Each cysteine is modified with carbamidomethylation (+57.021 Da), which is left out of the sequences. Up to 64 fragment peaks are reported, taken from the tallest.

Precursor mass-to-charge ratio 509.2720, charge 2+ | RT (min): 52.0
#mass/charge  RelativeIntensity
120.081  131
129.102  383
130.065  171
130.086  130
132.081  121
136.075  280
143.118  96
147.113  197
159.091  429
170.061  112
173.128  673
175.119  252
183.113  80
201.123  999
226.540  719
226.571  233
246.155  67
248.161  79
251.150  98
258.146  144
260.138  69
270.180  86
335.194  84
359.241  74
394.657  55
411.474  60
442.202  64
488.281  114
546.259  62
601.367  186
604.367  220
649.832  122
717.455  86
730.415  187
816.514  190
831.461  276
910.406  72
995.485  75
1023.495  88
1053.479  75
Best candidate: WTELEIAR (prob. 0.99)
Modified residues: none
Elemental formula: C46H72N12O14
Monoisotopic mass: 1016.5291 Da
Precursor mass error: +0.3 ppm
Matched intensity: 22%
Backbone bonds with an ion: 7 of 7
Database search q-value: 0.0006
Stretches of unproven order: none
Fragment matches:
mz,ion
159.091,W immonium
831.461,y7
175.119,y1
730.415,y6
601.367,y5
488.281,y4
359.241,y3
260.138,a2
246.155,y2
Probable co-eluting peptide: TVVLGIVSTK, charge 2, m/z 508.82; its peaks: y1 147.113, b2 201.123, y2 248.161, y3 335.194, y6 604.367, y7 717.455, y8 816.514

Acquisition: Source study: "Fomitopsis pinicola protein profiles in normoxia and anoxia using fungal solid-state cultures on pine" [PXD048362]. Material from Fomitopsis pinicola was analysed. enzyme=trypsin. These spectra were measured on Orbitrap Exploris 480.